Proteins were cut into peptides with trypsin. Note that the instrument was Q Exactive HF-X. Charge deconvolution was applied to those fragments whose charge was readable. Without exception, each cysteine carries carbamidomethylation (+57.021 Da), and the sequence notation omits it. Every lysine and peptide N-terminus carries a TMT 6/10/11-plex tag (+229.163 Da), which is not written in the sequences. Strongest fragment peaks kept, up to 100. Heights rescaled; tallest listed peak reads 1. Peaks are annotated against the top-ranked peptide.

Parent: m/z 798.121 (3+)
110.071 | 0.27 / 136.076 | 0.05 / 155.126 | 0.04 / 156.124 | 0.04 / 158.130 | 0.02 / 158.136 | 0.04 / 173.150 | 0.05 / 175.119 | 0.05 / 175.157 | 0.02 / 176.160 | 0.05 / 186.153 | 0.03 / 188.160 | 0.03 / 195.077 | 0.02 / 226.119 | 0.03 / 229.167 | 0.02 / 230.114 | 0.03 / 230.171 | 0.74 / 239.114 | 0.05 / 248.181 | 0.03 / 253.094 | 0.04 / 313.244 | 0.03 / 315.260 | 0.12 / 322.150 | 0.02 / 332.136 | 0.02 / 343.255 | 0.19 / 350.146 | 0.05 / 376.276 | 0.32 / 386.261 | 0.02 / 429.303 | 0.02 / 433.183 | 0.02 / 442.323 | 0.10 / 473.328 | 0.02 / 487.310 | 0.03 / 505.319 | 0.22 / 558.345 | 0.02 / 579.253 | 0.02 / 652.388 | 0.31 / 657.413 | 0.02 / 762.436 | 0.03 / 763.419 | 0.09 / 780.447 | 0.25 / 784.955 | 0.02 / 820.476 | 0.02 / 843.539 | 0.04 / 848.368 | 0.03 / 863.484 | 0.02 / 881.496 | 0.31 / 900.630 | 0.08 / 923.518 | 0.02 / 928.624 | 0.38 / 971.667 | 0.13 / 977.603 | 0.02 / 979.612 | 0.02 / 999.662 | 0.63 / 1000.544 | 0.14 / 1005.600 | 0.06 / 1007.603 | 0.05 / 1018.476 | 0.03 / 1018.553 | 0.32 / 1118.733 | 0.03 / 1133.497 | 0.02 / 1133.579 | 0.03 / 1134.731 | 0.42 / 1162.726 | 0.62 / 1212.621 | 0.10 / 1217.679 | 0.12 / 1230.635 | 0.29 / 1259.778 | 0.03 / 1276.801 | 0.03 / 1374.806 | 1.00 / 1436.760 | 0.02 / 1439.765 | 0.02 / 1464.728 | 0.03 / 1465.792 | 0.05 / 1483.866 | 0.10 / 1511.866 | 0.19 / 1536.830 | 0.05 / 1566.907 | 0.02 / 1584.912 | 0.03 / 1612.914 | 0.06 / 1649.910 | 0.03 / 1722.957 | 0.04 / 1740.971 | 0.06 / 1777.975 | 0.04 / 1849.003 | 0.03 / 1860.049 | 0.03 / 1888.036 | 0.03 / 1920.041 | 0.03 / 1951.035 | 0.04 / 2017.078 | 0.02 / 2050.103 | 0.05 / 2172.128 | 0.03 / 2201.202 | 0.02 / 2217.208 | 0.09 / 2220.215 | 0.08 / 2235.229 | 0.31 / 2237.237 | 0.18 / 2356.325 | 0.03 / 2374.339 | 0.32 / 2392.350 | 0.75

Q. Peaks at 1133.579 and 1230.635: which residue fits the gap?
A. Measured gap 97.056 versus residue mass 97.053: a match to proline (P).

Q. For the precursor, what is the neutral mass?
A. The expression (m/z − 1.00728) × 3 evaluates to 2391.341 Da.

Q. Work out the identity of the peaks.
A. y1 +K 376.276, y2 +E 505.319, y3 +F 652.388, y4 +Q 780.447, y5 +T 881.496, y6 +H 1018.553, y7 +D 1133.579, y8 +P 1230.635, y10 +AY 1464.728, y12 +KE 1951.035, y13 +V 2050.103, b1 +I 343.255, b2 +V 442.323, b4 +KE 928.624, b5 +A 999.662, b6 +Y 1162.726, b7 +P 1259.778, b8 +D 1374.806, b9 +H 1511.866, b10 +T 1612.914, b11 +Q 1740.971, b12 +F 1888.036, b13 +E 2017.078, y2-H2O 487.310, y4-H2O 762.436, y4-NH3 763.419, y5-H2O 863.484, y6-H2O 1000.544, y8-H2O 1212.621, b11-H2O 1722.957, a1 315.260, a4 900.630, a5 971.667, a6 1134.731, a9 1483.866, a10 1584.912, a12 1860.049, precursor 2392.350, internal TQ 230.114, internal HT 239.114, internal DH 253.094, internal PDH 350.146, internal KEA 558.345, internal PDHTQ 579.253, internal VKEA 657.413, imm H 110.071, imm Y 136.076, whole tag 230.171

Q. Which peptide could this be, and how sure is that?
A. IVKEAYPDHTQFEK 99%

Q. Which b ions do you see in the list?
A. b1, b2, b4, b5, b6, b7, b8, b9, b10, b11, b12 and b13.

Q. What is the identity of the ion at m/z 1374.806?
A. m/z 1374.806: b8, the first 8 residues (IVKEAYPD), charge 1+.

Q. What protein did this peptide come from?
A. Thymocyte nuclear protein 1 (THYN1, Q9P016), residues 129 to 142.

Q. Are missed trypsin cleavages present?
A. The peptide has 1, after K3.